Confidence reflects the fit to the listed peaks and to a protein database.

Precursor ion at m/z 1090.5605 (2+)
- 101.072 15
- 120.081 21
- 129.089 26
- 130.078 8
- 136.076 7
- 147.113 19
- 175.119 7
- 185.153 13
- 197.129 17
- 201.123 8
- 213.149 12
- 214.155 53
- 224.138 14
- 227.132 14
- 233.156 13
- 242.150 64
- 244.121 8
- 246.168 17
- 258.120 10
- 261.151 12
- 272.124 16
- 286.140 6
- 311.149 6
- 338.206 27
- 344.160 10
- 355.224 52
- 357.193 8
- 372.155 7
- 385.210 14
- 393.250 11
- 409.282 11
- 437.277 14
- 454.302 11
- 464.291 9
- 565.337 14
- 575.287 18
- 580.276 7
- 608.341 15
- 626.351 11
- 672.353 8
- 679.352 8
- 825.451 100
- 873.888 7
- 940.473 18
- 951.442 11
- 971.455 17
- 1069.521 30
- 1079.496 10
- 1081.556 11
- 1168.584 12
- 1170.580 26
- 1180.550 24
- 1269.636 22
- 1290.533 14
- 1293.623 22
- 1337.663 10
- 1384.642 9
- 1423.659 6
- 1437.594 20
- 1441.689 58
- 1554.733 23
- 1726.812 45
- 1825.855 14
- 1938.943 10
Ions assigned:
101.072  a1
120.081  imm(F)
136.076  imm(Y)
147.113  y1
201.123  internal TV
214.155  a2
224.138  b2-H2O
242.150  b2
272.124  internal VGD
286.140  internal GDI
338.206  b3-NH3
385.210  internal LVGD
393.250  y3
437.277  b4-NH3
454.302  b4
464.291  y4
565.337  y5
580.276  internal PYTAF
608.341  b6-H2O
626.351  b6
825.451  y7
940.473  y8
1069.521  y9
1081.556  parent-H2O++
1168.584  y10
1269.636  y11
1337.663  b13-H2O
1384.642  y12
1423.659  y13-H2O
1441.689  y13
1726.812  y16
1825.855  y17
1938.943  y18
Proposed peptide: QILVGDIGDTVEDPYTAFVK [99%]
Mods: none
Formula: C99H154N22O33
Bond coverage: 15 of 19
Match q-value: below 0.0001
Stretches of unproven order: Q1-I2, G5-D6, P14-Y15, F18-V19

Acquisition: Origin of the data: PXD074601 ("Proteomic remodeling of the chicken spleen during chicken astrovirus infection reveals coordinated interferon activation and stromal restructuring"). Organism(s): Gallus gallus. Sample conditions: strain: specific-pathogen-free White Leghorn; material: spleen; time: 4 days post-infection. The sample was digested using trypsin. Instrument used: Q Exactive.